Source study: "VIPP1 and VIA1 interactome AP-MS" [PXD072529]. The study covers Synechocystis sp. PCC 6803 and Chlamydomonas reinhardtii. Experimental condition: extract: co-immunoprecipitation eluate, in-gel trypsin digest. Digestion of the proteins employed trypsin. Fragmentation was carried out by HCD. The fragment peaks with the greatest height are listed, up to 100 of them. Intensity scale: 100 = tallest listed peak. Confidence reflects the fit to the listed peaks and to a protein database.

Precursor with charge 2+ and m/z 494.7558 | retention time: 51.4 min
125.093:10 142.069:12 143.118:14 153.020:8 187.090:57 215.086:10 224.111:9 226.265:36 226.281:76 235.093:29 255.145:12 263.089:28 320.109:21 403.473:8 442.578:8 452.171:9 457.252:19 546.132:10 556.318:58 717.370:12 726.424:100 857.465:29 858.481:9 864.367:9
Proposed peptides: {"MMGIVANPR": 0.99}
Error: -2.4 ppm; Matched intensity: 50%; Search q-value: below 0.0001; Observed mass: 987.497 Da; Residues the ladder does not order: A6-R9
Ions assigned:
y4 457.252
y5 556.318
y7 726.424
y8 857.465
b2 263.089
b3 320.109
y2-NH3 255.145
a2 235.093